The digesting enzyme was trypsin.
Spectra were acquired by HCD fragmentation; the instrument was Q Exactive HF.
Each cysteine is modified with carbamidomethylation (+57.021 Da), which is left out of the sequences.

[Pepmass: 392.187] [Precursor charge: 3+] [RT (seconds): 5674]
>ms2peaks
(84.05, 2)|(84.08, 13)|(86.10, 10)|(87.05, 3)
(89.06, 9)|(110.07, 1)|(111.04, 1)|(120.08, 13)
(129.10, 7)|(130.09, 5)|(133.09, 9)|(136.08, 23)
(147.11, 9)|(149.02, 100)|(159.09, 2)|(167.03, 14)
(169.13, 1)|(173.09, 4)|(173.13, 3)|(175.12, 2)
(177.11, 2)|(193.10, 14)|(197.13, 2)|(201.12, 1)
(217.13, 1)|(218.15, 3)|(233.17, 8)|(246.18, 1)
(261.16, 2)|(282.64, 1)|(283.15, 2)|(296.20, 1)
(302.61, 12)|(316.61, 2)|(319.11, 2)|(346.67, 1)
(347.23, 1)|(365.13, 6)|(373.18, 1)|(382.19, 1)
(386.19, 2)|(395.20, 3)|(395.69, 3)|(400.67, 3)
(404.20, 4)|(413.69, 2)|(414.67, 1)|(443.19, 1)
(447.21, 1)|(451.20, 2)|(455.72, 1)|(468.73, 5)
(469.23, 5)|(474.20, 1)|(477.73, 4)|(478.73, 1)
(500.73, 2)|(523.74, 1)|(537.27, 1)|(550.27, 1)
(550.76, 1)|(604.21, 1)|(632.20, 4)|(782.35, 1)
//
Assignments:
147.11: y1 +K
246.18: y2 +V
347.23: y3 +T
404.20: y7^2
477.73: y8^2 +F
373.18: y9^3 +Y
632.20: b5
129.10: y1-H2O
130.09: y1-NH3
346.67: y6-H2O^2
395.20: y7-H2O^2
395.69: y7-NH3^2
468.73: y8-H2O^2
469.23: y8-NH3^2
550.27: y9-H2O^2
550.76: y9-NH3^2
193.10: a2
604.21: a5
84.08: imm K-NH3
120.08: imm F
136.08: imm Y
Top hit: GYFPEPVTVK and a calcium ion in place of two protons (+37.947 Da), position not fixed by the fragments (90%)